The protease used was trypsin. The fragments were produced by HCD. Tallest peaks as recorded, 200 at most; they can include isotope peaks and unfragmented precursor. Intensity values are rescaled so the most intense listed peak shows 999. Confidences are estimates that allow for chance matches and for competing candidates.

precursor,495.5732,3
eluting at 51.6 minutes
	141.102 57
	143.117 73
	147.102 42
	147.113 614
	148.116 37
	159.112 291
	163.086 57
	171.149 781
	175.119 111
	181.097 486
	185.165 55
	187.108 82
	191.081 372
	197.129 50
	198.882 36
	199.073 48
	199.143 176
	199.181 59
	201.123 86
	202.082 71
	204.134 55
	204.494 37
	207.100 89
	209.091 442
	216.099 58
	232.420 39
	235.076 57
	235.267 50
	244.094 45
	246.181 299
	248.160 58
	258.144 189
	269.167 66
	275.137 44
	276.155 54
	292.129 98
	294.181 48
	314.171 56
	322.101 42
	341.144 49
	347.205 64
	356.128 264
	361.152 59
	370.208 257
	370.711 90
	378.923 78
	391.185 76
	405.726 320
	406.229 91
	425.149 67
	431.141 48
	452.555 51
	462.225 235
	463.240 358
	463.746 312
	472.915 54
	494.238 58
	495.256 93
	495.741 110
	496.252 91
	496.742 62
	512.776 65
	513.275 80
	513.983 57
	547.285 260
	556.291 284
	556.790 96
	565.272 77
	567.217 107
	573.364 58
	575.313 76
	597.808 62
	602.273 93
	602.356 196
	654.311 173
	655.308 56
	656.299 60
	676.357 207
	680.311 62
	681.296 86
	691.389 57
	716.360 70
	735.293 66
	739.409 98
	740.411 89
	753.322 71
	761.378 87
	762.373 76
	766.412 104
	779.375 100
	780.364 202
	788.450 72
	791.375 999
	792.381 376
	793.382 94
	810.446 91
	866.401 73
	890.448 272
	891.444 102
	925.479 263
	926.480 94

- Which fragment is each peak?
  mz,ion
147.113,y1 +K
246.181,y2 +V
602.356,y5 +NEL
739.409,y6 +H
370.208,y6^2+
810.446,y7 +A
405.726,y7^2+
925.479,y8 +D
463.240,y8^2+
512.776,y9^2+ +V
556.291,y10^2+ +S
547.285,y10-H2O^2+
209.091,b2-H2O
356.128,b3-H2O
494.238,internal-HNEL
148.116,y1 isotope
370.711,y6^2+ isotope
406.229,y7^2+ isotope
463.746,y8^2+ isotope
513.275,y9^2+ isotope
556.790,y10^2+ isotope
740.411,y6 isotope
926.480,y8 isotope

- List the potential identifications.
  EPM[+15.9949]SVDAHNELVK [0.99]
Further peaks fit a co-eluting peptide: VVDTLADEK (2+), giving b2 199.143, y2 276.155, b3 314.171, y3 391.185, y7 791.375, y8 890.448